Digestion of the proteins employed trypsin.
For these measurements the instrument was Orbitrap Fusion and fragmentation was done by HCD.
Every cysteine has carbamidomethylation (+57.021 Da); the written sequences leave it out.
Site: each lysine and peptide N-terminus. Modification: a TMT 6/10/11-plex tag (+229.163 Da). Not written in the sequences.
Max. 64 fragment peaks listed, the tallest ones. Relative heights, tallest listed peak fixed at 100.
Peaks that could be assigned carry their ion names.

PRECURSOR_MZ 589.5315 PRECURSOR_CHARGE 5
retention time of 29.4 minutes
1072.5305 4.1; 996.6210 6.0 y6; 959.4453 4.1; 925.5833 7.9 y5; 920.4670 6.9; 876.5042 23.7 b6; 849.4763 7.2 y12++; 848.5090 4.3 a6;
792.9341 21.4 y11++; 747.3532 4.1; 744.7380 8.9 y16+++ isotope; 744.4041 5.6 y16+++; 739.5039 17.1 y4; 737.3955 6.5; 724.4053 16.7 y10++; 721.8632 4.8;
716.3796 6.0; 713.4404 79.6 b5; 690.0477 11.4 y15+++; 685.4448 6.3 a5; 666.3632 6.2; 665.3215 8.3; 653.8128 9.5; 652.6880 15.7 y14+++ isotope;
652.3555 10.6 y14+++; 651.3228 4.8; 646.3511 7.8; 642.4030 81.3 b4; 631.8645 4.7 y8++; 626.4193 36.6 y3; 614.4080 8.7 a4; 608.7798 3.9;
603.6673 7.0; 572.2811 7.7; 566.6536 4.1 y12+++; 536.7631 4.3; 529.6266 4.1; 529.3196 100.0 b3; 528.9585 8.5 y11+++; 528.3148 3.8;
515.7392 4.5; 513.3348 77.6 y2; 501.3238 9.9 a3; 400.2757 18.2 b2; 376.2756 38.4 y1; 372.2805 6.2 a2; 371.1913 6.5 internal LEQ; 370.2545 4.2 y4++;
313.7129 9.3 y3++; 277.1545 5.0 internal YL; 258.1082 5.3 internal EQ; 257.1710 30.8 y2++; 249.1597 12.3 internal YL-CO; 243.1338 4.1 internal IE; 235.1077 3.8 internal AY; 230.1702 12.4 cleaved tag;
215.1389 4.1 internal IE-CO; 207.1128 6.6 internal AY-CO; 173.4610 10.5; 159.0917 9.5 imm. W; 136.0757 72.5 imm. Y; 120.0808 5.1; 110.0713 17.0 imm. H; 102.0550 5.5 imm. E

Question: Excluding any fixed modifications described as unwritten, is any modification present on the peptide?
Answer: None.

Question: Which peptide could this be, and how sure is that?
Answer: GIELAYLEQLHGQHEAWLIHK (99%)

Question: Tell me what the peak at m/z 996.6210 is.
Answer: m/z 996.6210 represents y6, namely the last 6 residues (AWLIHK), charge 1+.

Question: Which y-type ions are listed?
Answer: y1, y2, y3, y4, y5, y6, y8, y10, y11, y12, y14, y15 and y16.